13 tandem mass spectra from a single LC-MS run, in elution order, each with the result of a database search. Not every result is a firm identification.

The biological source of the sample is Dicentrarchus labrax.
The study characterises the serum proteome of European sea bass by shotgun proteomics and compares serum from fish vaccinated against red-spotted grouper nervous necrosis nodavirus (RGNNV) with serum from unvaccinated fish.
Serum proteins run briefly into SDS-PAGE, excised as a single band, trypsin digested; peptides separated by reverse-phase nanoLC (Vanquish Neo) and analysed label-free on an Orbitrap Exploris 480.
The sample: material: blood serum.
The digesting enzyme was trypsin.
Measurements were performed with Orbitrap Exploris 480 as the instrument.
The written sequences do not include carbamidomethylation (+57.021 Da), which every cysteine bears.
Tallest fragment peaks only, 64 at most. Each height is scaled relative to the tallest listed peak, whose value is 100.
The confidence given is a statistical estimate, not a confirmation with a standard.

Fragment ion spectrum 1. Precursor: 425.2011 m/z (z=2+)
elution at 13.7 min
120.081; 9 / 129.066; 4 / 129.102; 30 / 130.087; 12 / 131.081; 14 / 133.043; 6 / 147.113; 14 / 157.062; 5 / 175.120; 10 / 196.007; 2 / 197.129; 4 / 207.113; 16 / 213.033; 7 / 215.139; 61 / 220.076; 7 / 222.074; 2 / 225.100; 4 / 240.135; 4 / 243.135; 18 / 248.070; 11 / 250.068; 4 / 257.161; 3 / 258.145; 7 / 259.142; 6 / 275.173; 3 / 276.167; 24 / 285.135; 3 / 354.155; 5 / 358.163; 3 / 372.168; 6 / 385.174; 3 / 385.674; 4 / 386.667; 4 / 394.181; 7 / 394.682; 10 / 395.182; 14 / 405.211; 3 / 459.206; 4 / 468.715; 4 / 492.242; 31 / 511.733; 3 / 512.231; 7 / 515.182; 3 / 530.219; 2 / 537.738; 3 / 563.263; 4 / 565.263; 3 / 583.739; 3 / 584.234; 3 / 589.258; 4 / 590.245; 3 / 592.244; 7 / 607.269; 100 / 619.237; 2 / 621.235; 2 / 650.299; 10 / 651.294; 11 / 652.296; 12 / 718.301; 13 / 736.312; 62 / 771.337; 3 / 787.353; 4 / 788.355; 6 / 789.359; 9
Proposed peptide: LEDSETR
Posterior probability: 95%
Modified residues: none
Chemical formula: C33H56N10O16
Order taken from the database: none
Fragment annotation:
  607.27 y5
  736.31 y6
  215.14 a2
  492.24 y4
  276.17 y2
  243.14 b2
  718.30 y6-H2O
  175.12 y1
  259.14 y2-NH3
  589.26 y5-H2O
  590.25 y5-NH3
  358.16 b3
  405.21 y3

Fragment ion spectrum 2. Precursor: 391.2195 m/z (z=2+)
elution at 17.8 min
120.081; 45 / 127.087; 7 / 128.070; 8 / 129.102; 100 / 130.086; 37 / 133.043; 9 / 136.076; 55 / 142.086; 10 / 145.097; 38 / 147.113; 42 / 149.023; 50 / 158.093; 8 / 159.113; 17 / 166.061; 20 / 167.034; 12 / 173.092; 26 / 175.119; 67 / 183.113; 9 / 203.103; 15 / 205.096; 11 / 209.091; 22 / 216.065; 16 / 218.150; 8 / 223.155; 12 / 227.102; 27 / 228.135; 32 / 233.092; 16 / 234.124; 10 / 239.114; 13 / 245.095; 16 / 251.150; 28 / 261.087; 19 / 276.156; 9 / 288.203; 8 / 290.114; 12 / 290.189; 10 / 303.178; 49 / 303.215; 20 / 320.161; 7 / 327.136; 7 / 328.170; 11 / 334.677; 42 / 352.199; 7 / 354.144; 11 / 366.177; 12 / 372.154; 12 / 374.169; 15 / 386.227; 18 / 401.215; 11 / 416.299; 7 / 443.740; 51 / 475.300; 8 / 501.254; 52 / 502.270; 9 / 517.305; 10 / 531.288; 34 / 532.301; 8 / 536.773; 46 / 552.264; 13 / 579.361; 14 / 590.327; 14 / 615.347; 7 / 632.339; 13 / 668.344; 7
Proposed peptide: none found

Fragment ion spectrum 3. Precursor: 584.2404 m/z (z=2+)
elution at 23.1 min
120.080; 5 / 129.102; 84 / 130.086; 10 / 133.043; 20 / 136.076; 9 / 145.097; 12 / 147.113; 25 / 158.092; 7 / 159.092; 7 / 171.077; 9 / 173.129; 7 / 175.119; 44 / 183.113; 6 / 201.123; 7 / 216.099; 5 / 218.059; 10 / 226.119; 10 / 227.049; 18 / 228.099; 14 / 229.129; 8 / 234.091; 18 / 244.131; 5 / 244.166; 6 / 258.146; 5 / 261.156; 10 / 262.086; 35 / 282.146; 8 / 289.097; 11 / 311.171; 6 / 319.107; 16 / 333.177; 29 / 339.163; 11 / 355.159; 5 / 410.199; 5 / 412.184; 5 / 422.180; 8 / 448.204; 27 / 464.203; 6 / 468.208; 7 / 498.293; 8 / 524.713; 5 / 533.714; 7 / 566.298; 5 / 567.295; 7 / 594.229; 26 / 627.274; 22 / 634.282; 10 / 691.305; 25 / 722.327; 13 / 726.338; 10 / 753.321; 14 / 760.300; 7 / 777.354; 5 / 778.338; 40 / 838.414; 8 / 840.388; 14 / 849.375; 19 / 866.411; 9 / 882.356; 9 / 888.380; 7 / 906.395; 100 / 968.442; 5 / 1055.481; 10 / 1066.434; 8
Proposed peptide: unidentified
A peptide near this m/z would explain some peaks: ISQNVYSSDR, 2+, precursor 584.78. Ions: y1 175.12, b2 201.12, y5 627.27, y6 726.34, y7 840.39, y8 968.44, y9 1055.48

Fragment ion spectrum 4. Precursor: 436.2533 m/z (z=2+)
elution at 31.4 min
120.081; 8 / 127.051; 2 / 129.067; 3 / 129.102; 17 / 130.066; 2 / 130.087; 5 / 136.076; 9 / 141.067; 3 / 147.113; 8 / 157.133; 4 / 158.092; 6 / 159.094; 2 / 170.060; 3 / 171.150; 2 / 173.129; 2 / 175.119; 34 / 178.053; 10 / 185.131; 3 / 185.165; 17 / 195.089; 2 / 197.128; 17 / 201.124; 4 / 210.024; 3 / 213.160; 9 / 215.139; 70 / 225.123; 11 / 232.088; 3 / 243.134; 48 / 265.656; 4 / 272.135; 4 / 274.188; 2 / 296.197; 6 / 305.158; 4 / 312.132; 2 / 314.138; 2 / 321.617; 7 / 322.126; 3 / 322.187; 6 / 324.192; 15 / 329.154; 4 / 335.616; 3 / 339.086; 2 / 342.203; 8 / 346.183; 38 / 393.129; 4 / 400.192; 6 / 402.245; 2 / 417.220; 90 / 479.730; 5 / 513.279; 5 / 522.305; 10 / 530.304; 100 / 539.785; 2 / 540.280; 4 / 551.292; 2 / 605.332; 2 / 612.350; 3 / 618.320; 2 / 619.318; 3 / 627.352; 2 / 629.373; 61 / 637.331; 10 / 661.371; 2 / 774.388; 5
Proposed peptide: ELVLAGNR
Posterior probability: 80%
Fragment annotation:
  530.30 y5
  417.22 y4
  215.14 a2
  629.37 y6
  243.13 b2
  346.18 y3
  175.12 y1
  185.17 internal LV-CO
  324.19 b3-H2O
  225.12 b2-H2O
  213.16 internal LV
  342.20 b3
  158.09 y1-NH3
  400.19 y4-NH3
  513.28 y5-NH3
  272.14 y2-NH3
  329.15 y3-NH3
  265.66 y5^2+
  612.35 y6-NH3
  129.07 internal AG

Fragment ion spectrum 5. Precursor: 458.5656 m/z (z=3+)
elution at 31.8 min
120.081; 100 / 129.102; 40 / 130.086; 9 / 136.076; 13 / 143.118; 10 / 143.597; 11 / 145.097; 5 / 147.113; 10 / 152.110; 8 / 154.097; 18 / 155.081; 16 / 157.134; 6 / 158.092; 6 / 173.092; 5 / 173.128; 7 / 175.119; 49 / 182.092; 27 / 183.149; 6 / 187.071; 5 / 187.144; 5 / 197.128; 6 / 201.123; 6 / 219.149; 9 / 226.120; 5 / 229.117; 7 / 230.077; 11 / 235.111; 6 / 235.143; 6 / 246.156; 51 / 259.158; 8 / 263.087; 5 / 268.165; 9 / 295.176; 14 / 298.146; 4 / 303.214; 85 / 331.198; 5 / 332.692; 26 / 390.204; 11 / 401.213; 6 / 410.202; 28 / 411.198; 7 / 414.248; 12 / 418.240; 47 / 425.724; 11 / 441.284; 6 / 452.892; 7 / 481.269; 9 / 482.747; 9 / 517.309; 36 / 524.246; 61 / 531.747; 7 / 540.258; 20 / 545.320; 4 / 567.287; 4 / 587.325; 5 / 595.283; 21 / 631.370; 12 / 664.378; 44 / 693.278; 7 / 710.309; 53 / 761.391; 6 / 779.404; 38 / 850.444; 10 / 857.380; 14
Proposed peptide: no peptide assigned

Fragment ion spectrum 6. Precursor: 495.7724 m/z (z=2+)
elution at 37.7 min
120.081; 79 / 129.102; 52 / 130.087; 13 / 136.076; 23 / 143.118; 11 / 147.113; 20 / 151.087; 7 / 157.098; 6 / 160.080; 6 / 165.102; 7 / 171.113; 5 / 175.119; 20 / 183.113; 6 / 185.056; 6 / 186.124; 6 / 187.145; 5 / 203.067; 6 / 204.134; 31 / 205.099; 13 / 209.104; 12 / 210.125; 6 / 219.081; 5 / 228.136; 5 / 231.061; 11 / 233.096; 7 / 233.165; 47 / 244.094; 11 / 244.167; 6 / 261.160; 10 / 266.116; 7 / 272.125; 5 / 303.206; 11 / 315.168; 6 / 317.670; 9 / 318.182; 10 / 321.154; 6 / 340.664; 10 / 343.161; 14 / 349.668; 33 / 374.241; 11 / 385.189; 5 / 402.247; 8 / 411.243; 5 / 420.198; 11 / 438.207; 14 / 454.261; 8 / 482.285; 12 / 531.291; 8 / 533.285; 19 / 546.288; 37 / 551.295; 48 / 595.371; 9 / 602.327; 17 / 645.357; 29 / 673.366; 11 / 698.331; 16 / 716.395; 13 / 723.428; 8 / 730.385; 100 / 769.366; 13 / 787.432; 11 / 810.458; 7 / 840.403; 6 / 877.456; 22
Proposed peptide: LFGAAEVQR
Posterior probability: 98%
Modified residues: none
Chemical formula: C44H71N13O13
Order taken from the database: V7-Q8
Fragment annotation:
  730.39 y7
  120.08 Imm-F
  233.17 a2
  877.46 y8
  175.12 y1
  602.33 y5
  673.37 y6
  318.18 b3
  261.16 b2
  531.29 y4
  402.25 y3
  272.13 internal AAE
Likely interfering peptide: AHGATIM[Oxidation]AAVGDAVGK, 3+, precursor 495.59. Ions: y1 147.11, y2 204.13, b2 209.10, y3 303.21, y4 374.24, b5 438.21, y6 546.29, b6 551.30, y7 645.36, b7 698.33, y8 716.40, b8 769.37, y9 787.43, b9 840.40

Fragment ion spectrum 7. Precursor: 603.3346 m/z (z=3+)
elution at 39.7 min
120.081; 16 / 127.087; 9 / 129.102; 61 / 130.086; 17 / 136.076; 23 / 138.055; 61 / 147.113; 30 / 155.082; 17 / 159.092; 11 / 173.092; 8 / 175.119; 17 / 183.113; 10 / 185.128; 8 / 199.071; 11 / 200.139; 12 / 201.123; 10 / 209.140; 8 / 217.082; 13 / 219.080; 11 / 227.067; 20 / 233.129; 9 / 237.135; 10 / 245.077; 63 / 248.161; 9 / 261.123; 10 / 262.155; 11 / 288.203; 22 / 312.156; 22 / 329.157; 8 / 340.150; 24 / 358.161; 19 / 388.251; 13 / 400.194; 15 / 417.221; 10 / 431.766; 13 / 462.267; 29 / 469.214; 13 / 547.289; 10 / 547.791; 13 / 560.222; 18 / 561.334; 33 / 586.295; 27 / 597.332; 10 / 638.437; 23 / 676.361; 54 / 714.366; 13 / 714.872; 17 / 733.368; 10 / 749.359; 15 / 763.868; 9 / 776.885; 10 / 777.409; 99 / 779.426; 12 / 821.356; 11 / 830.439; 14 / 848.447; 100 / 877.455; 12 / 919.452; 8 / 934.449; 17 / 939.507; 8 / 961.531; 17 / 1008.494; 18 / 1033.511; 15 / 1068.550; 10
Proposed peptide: RVVLGLHSLTEPEETK
Posterior probability: 75%
Fragment annotation:
  129.10 y1-H2O
  147.11 y1
  638.44 b6
  358.16 y6-NH3^2+
  130.09 y1-NH3
  120.08 b2-NH3^2+
  1033.51 y9
  431.77 b8^2+
  388.25 b7^2+
  597.33 prec-H2O^3+
  248.16 y2
Likely interfering peptide: EDIATDVTVSR, 2+, precursor 603.30. Ions: y1 175.12, b2 245.08, y4 462.27, y5 561.33, y6 676.36, y7 777.41, y8 848.45, y9 961.53

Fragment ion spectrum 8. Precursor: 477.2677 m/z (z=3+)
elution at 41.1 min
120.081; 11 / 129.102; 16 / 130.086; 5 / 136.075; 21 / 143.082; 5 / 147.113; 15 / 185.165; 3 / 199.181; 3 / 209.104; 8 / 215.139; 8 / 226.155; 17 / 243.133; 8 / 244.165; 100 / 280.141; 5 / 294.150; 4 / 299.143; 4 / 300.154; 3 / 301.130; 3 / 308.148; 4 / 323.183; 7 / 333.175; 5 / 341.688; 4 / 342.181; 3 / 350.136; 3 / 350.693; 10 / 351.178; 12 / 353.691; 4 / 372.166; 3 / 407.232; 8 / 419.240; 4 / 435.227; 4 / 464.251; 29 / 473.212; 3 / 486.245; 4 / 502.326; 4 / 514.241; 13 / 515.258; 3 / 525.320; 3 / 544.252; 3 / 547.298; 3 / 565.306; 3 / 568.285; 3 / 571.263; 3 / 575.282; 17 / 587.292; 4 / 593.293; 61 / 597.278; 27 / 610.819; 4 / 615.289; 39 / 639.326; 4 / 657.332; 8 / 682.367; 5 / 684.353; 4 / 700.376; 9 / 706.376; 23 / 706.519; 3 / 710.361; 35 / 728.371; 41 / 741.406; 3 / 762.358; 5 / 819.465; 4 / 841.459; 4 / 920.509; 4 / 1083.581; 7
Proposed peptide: not identified

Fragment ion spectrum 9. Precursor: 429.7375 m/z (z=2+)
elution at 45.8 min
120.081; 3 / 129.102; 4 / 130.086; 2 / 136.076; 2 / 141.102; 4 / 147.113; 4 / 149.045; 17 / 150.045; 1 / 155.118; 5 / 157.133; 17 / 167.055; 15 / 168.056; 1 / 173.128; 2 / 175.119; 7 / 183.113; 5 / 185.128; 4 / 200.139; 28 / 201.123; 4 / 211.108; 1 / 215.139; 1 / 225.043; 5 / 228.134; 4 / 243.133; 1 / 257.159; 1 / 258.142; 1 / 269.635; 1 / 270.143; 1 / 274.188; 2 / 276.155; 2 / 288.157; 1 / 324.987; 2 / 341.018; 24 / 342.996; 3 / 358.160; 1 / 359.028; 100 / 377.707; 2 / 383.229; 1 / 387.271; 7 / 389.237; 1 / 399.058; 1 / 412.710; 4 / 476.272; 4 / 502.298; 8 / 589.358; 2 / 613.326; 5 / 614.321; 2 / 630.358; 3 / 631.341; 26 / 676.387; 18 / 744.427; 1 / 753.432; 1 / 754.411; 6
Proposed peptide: NLDELVR
Posterior probability: 75%
Fragment annotation:
  200.14 a2
  631.34 y5
  175.12 y1
  387.27 y3
  613.33 y5-H2O
  228.13 b2
  274.19 y2
  744.43 y6
  211.11 b2-NH3
  358.16 internal LDE
  257.16 y2-NH3

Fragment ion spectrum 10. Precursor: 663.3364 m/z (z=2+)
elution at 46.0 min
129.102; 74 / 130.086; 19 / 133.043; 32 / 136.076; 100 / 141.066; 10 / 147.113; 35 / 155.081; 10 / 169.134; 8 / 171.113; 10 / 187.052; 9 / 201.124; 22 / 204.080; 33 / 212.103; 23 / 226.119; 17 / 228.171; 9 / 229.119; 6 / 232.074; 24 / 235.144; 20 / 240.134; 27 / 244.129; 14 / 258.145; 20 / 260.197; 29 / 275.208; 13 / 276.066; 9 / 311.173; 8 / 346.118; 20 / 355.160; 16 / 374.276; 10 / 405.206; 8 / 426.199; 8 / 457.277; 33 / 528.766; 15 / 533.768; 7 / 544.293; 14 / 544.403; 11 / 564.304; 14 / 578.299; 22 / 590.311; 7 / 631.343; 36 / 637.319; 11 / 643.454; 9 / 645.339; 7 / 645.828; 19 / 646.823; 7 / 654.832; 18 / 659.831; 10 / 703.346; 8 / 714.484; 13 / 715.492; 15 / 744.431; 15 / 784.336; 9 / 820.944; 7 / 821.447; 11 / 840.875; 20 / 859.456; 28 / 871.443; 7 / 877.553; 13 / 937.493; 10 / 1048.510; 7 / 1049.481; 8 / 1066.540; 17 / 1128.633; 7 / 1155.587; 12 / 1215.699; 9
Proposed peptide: no reliable match
A peptide near this m/z would explain some peaks: CANPGAEASSYYAVAVVKK, 3+, precursor 662.33. Ions: y1 147.11, b2 232.07, y2 275.21, b3 346.12, y3 374.28, y6 643.45, y7 714.48, y8 877.55

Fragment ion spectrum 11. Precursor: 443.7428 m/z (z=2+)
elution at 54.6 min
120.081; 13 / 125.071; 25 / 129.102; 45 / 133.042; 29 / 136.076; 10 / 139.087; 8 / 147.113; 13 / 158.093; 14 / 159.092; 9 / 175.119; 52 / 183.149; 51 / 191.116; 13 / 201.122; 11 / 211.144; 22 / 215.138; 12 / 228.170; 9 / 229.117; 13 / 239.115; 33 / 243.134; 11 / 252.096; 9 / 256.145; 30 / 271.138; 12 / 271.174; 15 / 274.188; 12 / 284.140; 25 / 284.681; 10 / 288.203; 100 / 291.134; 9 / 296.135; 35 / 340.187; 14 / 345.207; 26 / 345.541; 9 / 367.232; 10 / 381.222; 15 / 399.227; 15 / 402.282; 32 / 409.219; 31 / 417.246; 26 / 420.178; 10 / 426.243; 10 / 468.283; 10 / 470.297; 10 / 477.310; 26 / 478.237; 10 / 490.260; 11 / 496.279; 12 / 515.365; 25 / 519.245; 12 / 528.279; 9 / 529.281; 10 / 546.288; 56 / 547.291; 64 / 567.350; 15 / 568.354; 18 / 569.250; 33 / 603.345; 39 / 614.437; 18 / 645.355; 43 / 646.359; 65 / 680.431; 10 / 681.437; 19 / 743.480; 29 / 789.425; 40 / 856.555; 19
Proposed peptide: no peptide assigned
A peptide near this m/z would explain some peaks: VKLEPIVEELR, 3+, precursor 442.27. Ions: y1 175.12, b2 228.17, y2 288.20, y3 417.25, b4 470.30, y4 546.29, b5 567.35, y5 645.36, b6 680.43

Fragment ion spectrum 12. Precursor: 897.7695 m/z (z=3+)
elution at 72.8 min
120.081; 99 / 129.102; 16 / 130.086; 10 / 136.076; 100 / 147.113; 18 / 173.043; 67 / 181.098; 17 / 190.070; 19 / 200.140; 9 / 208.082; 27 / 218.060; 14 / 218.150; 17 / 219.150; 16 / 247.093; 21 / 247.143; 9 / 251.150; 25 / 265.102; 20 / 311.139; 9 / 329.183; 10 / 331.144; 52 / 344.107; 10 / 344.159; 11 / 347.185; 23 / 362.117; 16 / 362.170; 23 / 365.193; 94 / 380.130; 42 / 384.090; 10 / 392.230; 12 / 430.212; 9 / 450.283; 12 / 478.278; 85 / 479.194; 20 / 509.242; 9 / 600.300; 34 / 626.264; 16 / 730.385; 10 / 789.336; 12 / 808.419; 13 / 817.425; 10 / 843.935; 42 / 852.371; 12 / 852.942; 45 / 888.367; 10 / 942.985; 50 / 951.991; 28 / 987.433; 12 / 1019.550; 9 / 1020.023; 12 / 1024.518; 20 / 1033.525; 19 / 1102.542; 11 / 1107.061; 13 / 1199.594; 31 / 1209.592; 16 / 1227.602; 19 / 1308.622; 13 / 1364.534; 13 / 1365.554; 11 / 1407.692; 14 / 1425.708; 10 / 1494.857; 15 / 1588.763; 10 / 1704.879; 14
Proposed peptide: none found

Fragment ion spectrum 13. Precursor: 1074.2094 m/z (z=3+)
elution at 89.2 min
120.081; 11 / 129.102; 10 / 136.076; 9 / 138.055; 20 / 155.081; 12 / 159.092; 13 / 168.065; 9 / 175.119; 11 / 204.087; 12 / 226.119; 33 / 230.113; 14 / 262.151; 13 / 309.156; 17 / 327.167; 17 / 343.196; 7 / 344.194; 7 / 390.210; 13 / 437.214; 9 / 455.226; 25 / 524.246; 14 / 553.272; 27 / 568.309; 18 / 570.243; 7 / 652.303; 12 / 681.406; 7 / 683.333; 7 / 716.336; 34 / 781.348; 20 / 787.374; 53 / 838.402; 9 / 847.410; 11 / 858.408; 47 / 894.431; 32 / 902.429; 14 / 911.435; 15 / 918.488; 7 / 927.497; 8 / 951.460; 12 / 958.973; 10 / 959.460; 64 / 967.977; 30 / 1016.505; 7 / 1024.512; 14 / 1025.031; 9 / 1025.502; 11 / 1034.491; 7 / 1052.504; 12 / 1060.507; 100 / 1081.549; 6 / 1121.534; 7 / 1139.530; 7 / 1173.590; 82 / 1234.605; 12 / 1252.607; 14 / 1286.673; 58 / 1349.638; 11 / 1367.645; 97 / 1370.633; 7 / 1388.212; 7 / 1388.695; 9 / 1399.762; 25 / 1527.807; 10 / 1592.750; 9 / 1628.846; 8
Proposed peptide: not identified